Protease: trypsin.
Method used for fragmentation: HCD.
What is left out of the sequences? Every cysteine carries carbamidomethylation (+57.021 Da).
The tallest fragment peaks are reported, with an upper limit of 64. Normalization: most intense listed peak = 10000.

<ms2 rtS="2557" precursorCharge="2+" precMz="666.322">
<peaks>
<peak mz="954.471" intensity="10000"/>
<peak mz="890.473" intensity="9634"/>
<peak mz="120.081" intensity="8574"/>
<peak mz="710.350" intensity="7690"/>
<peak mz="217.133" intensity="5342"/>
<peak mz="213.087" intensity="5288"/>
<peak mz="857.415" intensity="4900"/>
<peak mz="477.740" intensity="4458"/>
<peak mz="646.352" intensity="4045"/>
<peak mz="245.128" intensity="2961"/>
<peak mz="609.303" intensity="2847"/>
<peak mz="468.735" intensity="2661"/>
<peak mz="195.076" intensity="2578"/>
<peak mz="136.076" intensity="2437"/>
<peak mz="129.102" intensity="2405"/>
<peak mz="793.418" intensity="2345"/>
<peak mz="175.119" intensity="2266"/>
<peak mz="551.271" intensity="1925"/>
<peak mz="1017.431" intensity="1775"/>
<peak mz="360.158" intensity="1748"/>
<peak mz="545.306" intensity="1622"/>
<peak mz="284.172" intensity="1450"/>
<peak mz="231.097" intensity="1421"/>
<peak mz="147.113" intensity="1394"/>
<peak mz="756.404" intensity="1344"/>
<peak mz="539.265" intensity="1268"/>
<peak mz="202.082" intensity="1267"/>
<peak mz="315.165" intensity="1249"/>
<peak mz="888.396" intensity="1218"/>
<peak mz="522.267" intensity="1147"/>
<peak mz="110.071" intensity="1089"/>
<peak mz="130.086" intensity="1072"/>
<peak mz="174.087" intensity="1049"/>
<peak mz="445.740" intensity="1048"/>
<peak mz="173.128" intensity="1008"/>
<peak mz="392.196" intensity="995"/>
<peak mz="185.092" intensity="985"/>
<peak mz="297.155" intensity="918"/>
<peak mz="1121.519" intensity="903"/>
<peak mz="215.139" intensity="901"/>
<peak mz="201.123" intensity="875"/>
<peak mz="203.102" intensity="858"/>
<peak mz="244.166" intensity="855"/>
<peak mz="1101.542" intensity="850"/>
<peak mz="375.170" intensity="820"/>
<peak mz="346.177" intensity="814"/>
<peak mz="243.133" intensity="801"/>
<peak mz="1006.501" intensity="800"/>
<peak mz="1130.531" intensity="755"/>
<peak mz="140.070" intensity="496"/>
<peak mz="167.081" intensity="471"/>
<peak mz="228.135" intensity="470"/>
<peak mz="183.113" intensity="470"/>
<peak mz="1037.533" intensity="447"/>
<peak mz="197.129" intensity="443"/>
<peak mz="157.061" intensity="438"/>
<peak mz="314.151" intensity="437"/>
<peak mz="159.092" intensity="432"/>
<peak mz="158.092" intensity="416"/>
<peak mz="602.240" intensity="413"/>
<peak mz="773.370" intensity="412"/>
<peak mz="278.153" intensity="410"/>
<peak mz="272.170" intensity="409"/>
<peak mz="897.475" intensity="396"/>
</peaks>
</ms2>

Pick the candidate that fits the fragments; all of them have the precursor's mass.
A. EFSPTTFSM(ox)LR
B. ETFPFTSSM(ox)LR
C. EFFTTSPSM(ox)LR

Answer: B

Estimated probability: 99%
Peak identities:
- 120.081: Imm-F
- 158.092: y1-17
- 175.119: y1
- 203.102: a2
- 213.087: b2-18
- 217.133: internal FP-28
- 231.097: b2
- 245.128: internal FP
- 346.177: internal TFP
- 360.158: b3-18
- 392.196: internal FPF
- 445.740: y8-64(2+)
- 468.735: y8-18(2+)
- 477.740: y8(2+)
- 522.267: y4
- 545.306: y5-64
- 551.271: y9(2+)
- 609.303: y5
- 646.352: y6-64
- 710.350: y6
- 793.418: y7-64
- 857.415: y7
- 890.473: y8-64
- 954.471: y8
- 1101.542: y9